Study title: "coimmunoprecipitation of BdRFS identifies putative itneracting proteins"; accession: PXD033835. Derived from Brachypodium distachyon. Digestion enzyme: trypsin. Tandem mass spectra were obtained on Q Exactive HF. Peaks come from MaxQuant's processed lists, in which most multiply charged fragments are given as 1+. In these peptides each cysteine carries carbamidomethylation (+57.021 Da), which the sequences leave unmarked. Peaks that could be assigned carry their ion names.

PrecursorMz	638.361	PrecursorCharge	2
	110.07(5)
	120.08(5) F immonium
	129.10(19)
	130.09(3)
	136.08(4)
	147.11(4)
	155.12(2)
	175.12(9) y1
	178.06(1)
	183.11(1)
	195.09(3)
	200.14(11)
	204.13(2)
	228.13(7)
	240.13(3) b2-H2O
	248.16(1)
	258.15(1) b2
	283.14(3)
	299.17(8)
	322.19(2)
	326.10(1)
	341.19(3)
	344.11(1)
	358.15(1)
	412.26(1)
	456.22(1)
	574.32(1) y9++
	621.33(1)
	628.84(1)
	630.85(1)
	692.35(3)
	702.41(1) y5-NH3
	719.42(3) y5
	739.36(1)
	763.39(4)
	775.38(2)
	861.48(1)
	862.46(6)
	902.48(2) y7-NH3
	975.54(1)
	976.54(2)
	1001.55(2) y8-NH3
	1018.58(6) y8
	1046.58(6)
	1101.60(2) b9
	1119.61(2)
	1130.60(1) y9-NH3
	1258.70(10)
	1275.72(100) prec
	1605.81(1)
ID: KEVAEFIQRR 90%
Modified residues: none | Calculated mass: 1274.7095 Da | Explained intensity: 51% | Bonds covered: 4 of 9 | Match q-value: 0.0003 | Precursor neutral mass: 1274.707 Da